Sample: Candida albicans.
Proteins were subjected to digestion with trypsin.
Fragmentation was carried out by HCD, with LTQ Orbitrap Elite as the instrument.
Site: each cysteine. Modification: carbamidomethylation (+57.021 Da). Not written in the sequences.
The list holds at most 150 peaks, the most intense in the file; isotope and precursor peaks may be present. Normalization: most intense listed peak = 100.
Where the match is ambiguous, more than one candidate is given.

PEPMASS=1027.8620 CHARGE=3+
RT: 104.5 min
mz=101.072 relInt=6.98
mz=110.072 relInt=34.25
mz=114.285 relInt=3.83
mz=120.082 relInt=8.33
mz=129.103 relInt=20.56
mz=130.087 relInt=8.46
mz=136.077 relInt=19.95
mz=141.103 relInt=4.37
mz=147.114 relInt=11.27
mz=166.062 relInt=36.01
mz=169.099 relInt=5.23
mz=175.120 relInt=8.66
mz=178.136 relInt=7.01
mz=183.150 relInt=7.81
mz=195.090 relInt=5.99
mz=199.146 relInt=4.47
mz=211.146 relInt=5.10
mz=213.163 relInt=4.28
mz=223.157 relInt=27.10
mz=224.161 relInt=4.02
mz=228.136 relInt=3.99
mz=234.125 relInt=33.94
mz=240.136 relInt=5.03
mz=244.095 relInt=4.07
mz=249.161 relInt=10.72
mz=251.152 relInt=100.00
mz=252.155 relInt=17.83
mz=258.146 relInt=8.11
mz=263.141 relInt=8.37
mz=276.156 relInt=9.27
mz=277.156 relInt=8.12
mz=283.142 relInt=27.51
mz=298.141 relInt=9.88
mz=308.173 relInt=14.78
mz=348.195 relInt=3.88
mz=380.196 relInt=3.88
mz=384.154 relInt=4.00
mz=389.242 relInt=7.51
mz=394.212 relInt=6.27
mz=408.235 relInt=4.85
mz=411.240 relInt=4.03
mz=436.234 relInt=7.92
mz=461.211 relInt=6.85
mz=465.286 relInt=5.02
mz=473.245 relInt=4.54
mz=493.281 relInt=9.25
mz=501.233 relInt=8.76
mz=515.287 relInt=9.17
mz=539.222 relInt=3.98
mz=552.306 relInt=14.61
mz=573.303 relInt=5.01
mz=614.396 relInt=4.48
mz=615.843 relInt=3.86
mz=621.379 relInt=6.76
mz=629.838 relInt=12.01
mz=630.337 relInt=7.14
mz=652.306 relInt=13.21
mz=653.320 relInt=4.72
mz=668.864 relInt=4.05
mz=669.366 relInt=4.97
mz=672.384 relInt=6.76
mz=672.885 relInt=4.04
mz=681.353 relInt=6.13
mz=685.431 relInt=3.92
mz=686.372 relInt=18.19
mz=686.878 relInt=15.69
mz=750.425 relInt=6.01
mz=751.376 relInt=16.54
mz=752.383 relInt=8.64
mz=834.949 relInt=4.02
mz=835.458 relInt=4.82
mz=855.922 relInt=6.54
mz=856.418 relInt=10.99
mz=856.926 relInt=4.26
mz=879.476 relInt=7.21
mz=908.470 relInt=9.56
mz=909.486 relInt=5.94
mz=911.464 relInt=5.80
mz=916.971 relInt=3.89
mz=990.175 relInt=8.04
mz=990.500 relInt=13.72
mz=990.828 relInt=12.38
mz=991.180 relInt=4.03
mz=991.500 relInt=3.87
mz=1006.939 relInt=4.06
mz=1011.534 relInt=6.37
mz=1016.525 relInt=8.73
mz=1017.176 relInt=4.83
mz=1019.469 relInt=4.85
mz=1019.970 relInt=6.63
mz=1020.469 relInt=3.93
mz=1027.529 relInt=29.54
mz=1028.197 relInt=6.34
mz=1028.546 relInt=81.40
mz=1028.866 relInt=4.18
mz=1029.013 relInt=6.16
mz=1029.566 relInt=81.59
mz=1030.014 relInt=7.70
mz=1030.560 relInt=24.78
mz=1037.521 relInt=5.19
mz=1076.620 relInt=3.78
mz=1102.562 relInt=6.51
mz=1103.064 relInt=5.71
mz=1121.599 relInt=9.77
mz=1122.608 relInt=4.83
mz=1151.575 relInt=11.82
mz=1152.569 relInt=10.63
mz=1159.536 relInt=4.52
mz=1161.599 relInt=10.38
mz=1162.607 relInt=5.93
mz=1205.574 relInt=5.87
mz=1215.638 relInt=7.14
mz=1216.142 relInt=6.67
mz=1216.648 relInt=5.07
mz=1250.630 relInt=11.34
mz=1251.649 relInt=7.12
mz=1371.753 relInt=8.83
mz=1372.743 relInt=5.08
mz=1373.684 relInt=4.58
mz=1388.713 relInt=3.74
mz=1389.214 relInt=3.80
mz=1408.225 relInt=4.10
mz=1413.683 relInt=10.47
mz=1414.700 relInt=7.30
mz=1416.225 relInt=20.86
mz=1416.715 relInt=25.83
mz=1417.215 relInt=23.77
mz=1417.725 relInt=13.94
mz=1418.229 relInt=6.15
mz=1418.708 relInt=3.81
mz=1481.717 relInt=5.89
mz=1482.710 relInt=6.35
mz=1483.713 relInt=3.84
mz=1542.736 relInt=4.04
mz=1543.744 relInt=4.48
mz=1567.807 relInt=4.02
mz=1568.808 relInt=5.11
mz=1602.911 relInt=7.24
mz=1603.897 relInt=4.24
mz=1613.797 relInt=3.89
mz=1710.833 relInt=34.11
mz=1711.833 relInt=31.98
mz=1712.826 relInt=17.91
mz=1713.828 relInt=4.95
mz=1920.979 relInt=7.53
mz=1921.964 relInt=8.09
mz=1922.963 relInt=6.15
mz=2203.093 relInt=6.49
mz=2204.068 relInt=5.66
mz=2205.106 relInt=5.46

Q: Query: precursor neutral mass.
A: Applying (m/z − 1.00728) × 3 yields 3080.564 Da.

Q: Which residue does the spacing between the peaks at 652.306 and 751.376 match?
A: Observed 99.070, residue mass 99.068, matched to valine (V).

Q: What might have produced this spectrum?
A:
- LHGGATDVKPGQPLPAEYVNENLEYLEK, probability 99%

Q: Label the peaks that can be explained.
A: 101.072: imm Q; 110.072: imm H; 129.103: y1-H2O+; 130.087: y1-NH3+; 136.077: imm Y; 141.103: internal-PA-CO; 147.114: y1+; 169.099: internal-PA; 183.150: internal-PL-CO; 195.090: internal-HG; 211.146: internal-PL; 223.157: a2+; 224.161: a2+ M+1; 228.136: internal-NL; 244.095: internal-NE; 249.161: internal-YL-CO; 251.152: b2+; 252.155: b2+ M+1; 258.146: y2-H2O+; 263.141: internal-YV; 276.156: y2+; 277.156: internal-YL; 283.142: internal-PGQ; 298.141: internal-PAE; 308.173: b3+; 380.196: internal-PGQP; 389.242: y3+; 408.235: a5+; 411.240: internal-KPGQ; 436.234: b5+; 493.281: internal-PGQPL; 552.306: y4+; 629.838: b13++; 630.337: b13++ M+1; 652.306: b7+; 681.353: y5+; 686.372: b14++; 686.878: b14++ M+1; 751.376: b8+; 752.383: b8+ M+1; 834.949: b17++; 855.922: y14++; 856.418: y14++ M+1; 856.926: y14++ M+2; 879.476: b9+; 908.470: y7+; 1016.525: b11-NH3+; 1037.521: y8+; 1151.575: y9+; 1152.569: y9+ M+1; 1161.599: b12+; 1162.607: b12+ M+1; 1215.638: y21++; 1216.142: y21++ M+1; 1216.648: y21++ M+2; 1250.630: y10+; 1371.753: b14+; 1413.683: y11+; 1416.225: y26++; 1416.715: y26++ M+1; 1417.215: y26++ M+2; 1417.725: y26++ M+3; 1542.736: y12+; 1543.744: y12+ M+1; 1613.797: y13+; 1710.833: y14+; 1711.833: y14+ M+1; 1712.826: y14+ M+2; 1713.828: y14+ M+3; 1920.979: y16+; 2203.093: y19+